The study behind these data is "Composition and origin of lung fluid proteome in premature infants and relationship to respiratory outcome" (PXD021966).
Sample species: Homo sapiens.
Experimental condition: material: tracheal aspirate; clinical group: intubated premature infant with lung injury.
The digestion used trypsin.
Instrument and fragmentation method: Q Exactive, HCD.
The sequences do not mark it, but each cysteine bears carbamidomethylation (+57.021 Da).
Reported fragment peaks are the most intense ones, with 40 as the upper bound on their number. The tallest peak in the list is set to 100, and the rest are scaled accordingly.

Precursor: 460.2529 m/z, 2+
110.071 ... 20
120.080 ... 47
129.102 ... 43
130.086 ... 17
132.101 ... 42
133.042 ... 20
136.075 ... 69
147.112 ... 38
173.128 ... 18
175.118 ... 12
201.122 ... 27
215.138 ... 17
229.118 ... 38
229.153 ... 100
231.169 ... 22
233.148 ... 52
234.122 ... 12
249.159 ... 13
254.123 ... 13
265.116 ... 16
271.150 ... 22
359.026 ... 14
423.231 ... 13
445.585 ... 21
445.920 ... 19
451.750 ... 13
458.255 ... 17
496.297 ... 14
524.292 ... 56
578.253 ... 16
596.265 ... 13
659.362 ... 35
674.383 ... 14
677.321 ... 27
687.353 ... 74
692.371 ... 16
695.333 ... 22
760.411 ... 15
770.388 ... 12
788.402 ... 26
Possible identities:
  NRPGVYTL, probability 98%
PTMs: none; Chemical formula: C41H66N12O12; Calculated mass: 918.4923 Da; Explained intensity: 41%; Protein match: Prostasin (PRSS8, Q16651); Position in protein: 266-273; Precursor neutral mass: 918.491 Da; Order taken from the database: N1-R2, P3-V5
Annotated peaks: y1 (132.101); Y immonium (136.075); y2-H2O (215.138); y2 (233.148); b2-NH3 (254.123); b2 (271.150); a5 (496.297); b5 (524.292); a6 (659.362); b6 (687.353); a7 (760.411); b7-H2O (770.388); b7 (788.402)